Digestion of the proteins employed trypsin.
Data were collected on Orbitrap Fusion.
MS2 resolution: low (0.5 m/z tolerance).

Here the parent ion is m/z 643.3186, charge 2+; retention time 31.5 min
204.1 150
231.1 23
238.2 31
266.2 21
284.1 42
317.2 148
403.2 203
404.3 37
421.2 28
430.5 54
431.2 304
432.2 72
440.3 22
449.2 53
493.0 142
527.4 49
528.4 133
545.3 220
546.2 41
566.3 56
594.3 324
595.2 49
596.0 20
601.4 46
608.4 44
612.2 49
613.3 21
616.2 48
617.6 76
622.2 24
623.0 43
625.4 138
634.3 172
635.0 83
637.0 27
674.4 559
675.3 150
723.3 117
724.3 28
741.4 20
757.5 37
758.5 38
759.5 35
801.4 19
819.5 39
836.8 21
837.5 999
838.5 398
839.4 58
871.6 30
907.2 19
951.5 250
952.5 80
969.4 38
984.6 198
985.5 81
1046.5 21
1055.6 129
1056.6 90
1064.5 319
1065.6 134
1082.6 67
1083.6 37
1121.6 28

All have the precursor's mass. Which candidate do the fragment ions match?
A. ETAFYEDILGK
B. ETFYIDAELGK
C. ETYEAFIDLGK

Answer: A, ETAFYEDILGK. The matched b and y ions number 16 for A, 7 for B and 11 for C.

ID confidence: 0.99
Annotated peaks: y(7) = 837.5; y(6) = 674.4; y(7) M+1 = 838.5; b(5)-H2O = 594.3; b(9)-H2O = 1064.5; b(4)-H2O = 431.2; b(8)-H2O = 951.5; y(5) = 545.3; y(8) = 984.6; prec-H2O++ = 634.3; y(6) M+1 = 675.3; y(2) = 204.1; y(3) = 317.2; y(8)++ = 493.0; b(9)-H2O M+1 = 1065.6; y(9)++ or y(5)-NH3 = 528.4; y(9) = 1055.6; b(6)-H2O = 723.3; y(9) M+1 = 1056.6; y(8) M+1 = 985.5; b(8)-H2O M+1 = 952.5; b(9) = 1082.6; b(4) = 449.2; y(5)-H2O = 527.4; b(5)-H2O M+1 = 595.2; b(5) = 612.2; b(3)-H2O = 284.1; y(5) M+1 = 546.2; b(8) = 969.4; b(9) M+1 = 1083.6; b(10)-H2O = 1121.6; b(6)-H2O M+1 = 724.3; a(4) = 421.2; b(2) = 231.1; b(5) M+1 = 613.3; b(6) = 741.4